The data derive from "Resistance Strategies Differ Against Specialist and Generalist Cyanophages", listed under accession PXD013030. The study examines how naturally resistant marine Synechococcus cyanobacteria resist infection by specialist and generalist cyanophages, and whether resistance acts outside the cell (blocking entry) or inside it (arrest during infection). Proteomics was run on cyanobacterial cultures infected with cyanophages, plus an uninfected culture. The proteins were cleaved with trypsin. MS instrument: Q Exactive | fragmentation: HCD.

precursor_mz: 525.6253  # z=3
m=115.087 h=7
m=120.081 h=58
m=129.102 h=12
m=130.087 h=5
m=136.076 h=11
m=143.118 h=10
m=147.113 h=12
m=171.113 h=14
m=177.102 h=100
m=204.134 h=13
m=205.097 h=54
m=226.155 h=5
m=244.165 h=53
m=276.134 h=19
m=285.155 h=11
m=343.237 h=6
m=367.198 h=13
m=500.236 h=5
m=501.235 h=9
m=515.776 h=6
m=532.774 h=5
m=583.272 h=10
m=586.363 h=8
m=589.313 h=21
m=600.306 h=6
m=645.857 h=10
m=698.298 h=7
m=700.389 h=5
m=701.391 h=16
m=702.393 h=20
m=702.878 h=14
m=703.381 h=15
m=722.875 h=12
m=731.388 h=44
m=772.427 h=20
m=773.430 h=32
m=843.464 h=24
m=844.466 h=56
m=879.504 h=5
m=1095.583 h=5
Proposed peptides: {"LGNLLRPLN[+0.9840]SEYGK": "99%"}
Formula: C70H115N19O22 | Calculated monoisotopic mass: 1573.8464 Da | Mass error: +4.9 ppm | Bonds covered: 10 of 13 | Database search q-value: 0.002 | Order not shown by the fragments: R6-L8, S10-E11
Identified fragments:
y1+	147.113
y2+	204.134
y3+	367.198
y5+	583.272
y6+	698.298
y9++	532.774
y10++	589.313
y11++	645.857
y12++	702.878
y13++	731.388
b2+	171.113
b3+	285.155
y1-H2O+	129.102
y1-NH3+	130.087
y13-NH3++	722.875
a2+	143.118
imm. Y	136.076
y12++ 13C	703.381